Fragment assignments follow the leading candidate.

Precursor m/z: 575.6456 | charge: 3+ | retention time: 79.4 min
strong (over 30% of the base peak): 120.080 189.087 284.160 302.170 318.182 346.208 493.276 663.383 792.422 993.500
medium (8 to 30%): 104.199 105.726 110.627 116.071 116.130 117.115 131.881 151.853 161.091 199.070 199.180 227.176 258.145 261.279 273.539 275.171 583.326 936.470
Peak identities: imm. F at 120.080, a2 at 161.091, b2 at 189.087, int LL-CO at 199.180, int LL at 227.176, y2-NH3 at 258.145, y2 at 275.171, b3-H2O at 284.160, b3 at 302.170, int LGF at 318.182, y3 at 346.208, y4 at 493.276, y6 at 663.383, y7 at 792.422, y9 at 936.470, y10 at 993.500
Sequence: STLLGFLGGSEGLFAQK (high)
Bonds covered: 9 of 16; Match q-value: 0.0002; Precursor neutral mass: 1723.915 Da; Residues whose order the peaks leave open: S1-T2, L4-L7, G9-S10, G12-L13, Q16-K17

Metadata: Sampled organism(s): Arabidopsis thaliana. Seedling protein extract pulled down with GFP-Trap agarose, on-bead trypsin digestion, C18 ZipTip desalting, LC-MS/MS on Orbitrap Eclipse. Digestion was done with trypsin. Fragmentation by HCD; spectra measured on Orbitrap Eclipse.